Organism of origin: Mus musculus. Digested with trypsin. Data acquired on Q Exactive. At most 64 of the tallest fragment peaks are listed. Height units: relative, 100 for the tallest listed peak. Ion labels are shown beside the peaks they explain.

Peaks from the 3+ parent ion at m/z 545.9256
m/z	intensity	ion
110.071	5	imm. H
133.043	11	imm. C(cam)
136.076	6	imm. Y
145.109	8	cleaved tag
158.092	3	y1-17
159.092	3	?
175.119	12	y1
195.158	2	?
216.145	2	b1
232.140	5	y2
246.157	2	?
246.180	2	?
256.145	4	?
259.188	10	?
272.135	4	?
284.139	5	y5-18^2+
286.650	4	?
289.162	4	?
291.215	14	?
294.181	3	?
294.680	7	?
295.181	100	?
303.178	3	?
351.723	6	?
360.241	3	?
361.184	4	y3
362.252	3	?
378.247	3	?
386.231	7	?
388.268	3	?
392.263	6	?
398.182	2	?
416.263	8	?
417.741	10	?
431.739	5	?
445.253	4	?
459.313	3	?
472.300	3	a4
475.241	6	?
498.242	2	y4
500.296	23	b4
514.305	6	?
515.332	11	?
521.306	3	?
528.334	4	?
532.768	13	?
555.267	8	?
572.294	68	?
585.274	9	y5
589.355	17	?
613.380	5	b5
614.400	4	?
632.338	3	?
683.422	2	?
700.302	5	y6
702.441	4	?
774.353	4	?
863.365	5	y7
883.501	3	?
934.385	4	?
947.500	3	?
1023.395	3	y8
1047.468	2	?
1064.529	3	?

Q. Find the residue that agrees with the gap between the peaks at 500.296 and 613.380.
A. Subtraction gives 113.084, which matches the residue mass of leucine or isoleucine (L/I) (113.084).

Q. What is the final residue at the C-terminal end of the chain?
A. The residue is arginine (R).

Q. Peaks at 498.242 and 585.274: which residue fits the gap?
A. Peak-to-peak difference 87.032; matches serine (S), residue mass 87.032.

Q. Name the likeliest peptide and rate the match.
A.
* [iTRAQ4plex]-ALGNIC[Carbamidomethyl]YDSHEGR: 0.99

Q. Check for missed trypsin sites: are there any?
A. No missed sites.

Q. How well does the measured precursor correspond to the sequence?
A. Taking 545.9270 as the calculated m/z, the error equals -2.6 ppm.

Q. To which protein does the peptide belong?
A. Rap1 GTPase-GDP dissociation stimulator 1 (Rap1gds1, E9Q912), residues 112 to 124.

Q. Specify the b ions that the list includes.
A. b1, b4 and b5.